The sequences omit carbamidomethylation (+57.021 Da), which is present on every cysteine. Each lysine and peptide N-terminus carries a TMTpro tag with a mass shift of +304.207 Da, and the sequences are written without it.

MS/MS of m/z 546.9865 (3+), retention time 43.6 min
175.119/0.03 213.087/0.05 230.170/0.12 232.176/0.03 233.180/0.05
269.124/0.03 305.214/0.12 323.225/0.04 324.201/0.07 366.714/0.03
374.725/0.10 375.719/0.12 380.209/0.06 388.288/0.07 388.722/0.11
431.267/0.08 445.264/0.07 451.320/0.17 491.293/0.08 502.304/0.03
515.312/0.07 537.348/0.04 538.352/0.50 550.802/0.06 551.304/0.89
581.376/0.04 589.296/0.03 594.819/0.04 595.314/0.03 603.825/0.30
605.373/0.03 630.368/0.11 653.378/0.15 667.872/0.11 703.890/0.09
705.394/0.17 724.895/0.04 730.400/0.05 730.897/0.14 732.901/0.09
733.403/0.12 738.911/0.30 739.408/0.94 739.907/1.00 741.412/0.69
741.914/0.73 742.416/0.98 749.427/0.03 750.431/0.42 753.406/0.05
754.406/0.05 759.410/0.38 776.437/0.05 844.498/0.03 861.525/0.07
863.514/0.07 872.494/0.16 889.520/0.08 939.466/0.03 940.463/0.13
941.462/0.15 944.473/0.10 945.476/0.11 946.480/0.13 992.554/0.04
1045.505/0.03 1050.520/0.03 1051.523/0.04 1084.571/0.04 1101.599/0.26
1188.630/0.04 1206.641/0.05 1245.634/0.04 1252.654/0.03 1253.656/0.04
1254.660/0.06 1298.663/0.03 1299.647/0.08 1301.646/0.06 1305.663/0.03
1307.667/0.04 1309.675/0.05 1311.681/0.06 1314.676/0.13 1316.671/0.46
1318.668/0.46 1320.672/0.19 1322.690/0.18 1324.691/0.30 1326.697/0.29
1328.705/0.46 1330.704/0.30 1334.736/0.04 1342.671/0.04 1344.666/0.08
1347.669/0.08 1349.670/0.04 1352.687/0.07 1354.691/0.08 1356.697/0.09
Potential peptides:
1) WRELPDSK: almost certain
Molecular formula: C62[13C]14H121N15[15N]4O20
Monoisotopic mass: 1637.9386 Da
Intensity explained: 27%
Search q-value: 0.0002
From protein: Transcription factor A, mitochondrial (TFAM, Q00059)
Residues: 88-95
Precursor neutral mass: 1637.938 Da
Order not shown by the fragments: none
Peak assignments:
305.214,tag ion
324.201,b2++
366.714,y4-H2O++
375.719,y4++
380.209,b3-NH3++
388.722,b3++
445.264,b4++
451.320,y1
491.293,b1
538.352,y2
551.304,b6++
594.819,b7++
630.368,b2-NH3
653.378,y3
733.403,y4-NH3
750.431,y4
759.410,b3-NH3
776.437,b3
861.525,a4
863.514,y5
872.494,b4-NH3
889.520,b4
992.554,y6
1084.571,b6-NH3
1101.599,b6
1188.630,b7

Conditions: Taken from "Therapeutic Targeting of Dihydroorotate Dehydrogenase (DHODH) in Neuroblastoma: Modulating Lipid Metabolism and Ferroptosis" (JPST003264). The sample was taken from Homo sapiens. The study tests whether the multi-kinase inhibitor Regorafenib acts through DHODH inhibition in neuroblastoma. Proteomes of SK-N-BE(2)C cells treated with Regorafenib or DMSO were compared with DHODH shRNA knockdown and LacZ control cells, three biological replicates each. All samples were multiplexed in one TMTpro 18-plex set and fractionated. Sample details: strain: SK-N-BE(2)C; material: cells; medium: DMEM with 10% fetal bovine serum; mixed conditions: Regorafenib vs DMSO vehicle, DHODH shRNA knockdown vs LacZ control; fraction: fraction 7. Peptides were produced with trypsin as the protease. Acquisition details: instrument Orbitrap Fusion Lumos, fragmentation HCD.